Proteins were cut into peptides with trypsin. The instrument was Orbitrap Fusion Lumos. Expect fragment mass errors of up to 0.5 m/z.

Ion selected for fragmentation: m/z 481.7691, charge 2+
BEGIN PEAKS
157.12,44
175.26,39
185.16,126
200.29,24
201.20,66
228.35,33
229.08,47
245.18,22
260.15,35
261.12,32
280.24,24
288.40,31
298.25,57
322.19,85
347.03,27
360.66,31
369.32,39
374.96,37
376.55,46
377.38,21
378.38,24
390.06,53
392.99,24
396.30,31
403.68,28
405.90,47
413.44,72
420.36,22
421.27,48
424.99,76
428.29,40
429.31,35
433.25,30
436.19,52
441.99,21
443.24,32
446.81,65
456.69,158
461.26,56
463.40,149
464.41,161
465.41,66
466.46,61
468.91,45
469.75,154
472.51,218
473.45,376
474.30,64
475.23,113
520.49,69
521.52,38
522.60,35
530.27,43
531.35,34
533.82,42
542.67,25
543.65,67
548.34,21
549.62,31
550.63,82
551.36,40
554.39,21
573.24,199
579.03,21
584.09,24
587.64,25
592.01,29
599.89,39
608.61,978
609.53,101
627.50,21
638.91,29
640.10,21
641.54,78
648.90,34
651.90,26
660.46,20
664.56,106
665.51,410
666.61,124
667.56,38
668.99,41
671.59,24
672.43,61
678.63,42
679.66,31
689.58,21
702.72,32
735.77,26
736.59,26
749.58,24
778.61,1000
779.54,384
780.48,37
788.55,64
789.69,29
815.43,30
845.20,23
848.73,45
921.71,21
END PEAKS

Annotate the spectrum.
  175.26 y1
  185.16 b2
  322.19 y2
  413.44 b4
  550.63 y4
  641.54 b6
  665.51 y5
  666.61 y5 isotope
  778.61 y6
  779.54 y6 isotope
  788.55 b7
  789.69 b7 isotope

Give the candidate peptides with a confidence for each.
AILDEVFR (secure, 98%)

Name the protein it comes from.
EF-hand domain-containing protein (SELMODRAFT_447866, D8T2X8), residues 54 to 61 (other genes whose proteins hold it: 1).

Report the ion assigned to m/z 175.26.
Ion y1 is the peak at m/z 175.26: the last residue (R), charge 1+.

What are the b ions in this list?
b2, b4, b6 and b7.